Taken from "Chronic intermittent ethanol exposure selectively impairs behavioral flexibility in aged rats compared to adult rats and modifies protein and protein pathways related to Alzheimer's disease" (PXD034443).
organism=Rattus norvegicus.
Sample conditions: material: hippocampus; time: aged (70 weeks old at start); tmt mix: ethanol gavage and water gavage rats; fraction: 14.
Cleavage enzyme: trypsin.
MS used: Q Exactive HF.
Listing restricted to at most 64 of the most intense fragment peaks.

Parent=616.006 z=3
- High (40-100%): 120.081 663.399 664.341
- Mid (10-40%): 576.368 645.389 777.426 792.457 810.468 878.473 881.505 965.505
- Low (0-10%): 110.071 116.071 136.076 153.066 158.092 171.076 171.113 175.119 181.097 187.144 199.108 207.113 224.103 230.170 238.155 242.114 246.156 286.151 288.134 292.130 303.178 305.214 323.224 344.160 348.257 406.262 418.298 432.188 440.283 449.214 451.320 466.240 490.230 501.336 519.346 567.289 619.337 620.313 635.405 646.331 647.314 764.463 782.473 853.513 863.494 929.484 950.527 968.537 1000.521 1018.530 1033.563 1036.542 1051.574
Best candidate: [+304.2071]-TIGSFASTLPTYQR - 99%
PTMs: a TMTpro tag on the N-terminus
Chemical formula: C77[13C]7H133N19[15N]2O25
Backbone bonds with an ion: 13 of 13
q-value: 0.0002
Peak labels:
y(1)	175.119
y(2)	303.178
y(3)	466.240
y(4)	567.289
y(5)	664.341
y(6)	777.426
y(7)	878.473
y(8)	965.505
y(9)	1036.542
b(1)	406.262
b(2)	519.346
b(3)	576.368
b(4)	663.399
b(5)	810.468
b(6)	881.505
b(7)	968.537
y(1)-NH3	158.092
y(2)-NH3	286.151
y(3)-NH3	449.214
y(5)-H2O	646.331
y(5)-NH3	647.314
y(9)-H2O	1018.530
b(2)-H2O	501.336
b(4)-H2O	645.389
b(5)-H2O	792.457
b(6)-H2O	863.494
b(7)-H2O	950.527
b(8)-H2O	1051.574
a(4)	635.405
a(5)	782.473
a(6)	853.513
int IG	171.113
int PT-H2O	181.097
int PT	199.108
int YQ	292.130
int PTYQ	490.230
immonium F	120.081
immonium Y	136.076
intact tag	305.214